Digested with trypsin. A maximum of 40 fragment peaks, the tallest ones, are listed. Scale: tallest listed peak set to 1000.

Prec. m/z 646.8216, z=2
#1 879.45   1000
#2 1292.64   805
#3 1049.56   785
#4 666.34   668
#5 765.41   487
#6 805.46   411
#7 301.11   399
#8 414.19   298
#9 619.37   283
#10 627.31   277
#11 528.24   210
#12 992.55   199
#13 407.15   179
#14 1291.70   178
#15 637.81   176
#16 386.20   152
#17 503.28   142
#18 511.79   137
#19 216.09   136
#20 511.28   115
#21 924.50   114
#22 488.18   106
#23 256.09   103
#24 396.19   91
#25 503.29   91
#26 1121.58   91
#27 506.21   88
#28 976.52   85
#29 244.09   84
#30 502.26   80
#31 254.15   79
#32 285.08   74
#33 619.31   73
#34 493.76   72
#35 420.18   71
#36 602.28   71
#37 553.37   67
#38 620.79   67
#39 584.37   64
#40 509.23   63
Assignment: (cam)-DAGLNVYDQIK (confidence 70%)
Precursor neutral mass: 1291.629 Da
What each peak is: 244.09 b2; 301.11 b3; 386.20 a4; 396.19 b4-H2O; 407.15 int. YDQ; 414.19 b4; 503.28 y4; 528.24 b5; 627.31 b6; 637.81 precursor-H2O²⁺; 666.34 y5; 765.41 y6; 879.45 y7; 992.55 y8; 1049.56 y9; 1292.64 precursor